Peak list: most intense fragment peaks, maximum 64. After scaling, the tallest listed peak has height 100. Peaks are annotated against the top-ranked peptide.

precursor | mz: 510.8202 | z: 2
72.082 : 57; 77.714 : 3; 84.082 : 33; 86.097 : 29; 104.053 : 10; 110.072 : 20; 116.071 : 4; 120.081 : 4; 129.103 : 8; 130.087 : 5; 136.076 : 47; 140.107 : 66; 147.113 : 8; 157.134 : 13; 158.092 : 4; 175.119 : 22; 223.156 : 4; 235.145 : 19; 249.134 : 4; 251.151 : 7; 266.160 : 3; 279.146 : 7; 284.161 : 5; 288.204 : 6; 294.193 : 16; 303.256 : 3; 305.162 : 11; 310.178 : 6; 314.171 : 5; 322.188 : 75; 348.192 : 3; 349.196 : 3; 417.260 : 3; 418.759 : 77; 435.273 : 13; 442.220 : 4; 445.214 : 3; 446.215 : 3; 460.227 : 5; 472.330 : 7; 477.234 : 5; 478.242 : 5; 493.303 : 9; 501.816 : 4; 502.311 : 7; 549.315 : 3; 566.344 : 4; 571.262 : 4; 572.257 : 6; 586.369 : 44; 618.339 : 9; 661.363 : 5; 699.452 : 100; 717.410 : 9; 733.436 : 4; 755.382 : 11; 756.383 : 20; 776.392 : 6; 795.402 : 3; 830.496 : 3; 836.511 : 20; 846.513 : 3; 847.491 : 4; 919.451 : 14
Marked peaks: 175.119 y1; 288.204 y2; 472.330 y3; 586.369 y4; 699.452 y5; 836.511 y6; 418.759 y6^2+; 322.188 b2; 435.273 b3; 549.315 b4; 733.436 b5; 846.513 b6; 158.092 y1-NH3; 305.162 b2-NH3; 417.260 b3-H2O; 157.134 a1; 294.193 a2; 501.816 parent-H2O^2+; 502.311 parent-NH3^2+; 223.156 HL-CO internal; 251.151 HL internal; 86.097 L/I immonium; 110.072 H immonium
Match: K[Propionyl]HLNK[Propionyl]LR
How sure: 90%
Chemical formula: C46H81N15O11
Calculated monoisotopic mass: 1019.6240 Da
Error: +1.8 ppm
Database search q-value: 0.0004
Protein: Fatty acyl-CoA reductase 1 (FAR1, Q8WVX9)
Organism: Homo sapiens
Measured neutral mass: 1019.626 Da
Residues the ladder does not order: none

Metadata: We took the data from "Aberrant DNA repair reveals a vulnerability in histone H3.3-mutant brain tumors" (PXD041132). organism=Homo sapiens. Experimental condition: strain: U2OS; material: cells (histone gel bands from total extract). Proteins were cut into peptides with trypsin. Spectra were acquired by HCD fragmentation; the instrument was Q Exactive HF.